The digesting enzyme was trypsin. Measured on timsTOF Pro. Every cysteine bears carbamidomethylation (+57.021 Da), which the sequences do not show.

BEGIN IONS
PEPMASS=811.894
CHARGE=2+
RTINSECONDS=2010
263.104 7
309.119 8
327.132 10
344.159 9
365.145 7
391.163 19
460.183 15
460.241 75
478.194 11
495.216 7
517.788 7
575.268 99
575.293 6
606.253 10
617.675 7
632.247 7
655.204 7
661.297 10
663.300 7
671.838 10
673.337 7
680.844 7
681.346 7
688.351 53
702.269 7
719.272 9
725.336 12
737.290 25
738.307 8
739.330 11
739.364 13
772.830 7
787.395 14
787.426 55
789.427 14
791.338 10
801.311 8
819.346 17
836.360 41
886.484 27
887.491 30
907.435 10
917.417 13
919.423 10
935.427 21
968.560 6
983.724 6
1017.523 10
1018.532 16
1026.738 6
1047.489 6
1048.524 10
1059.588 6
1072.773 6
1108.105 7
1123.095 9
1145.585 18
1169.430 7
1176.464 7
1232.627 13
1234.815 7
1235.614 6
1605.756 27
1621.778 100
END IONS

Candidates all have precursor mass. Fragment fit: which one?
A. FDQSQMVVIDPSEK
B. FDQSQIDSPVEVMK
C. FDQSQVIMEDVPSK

The answer is A.

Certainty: high, 99%
Marked peaks: 263.104 b2, 344.159 internal QSQ, 391.163 b3, 460.183 b4-H2O, 460.241 y4, 478.194 b4, 575.268 y5, 606.253 b5, 671.838 y12-H2O++, 680.844 y12++, 681.346 y12++ M+1, 688.351 y6, 719.272 b6-H2O, 737.290 b6, 787.426 y7, 819.346 b7-NH3, 836.360 b7, 886.484 y8, 887.491 y8 M+1, 907.435 a8, 917.417 b8-H2O, 935.427 b8, 1017.523 y9, 1048.524 b9, 1145.585 y10, 1232.627 y11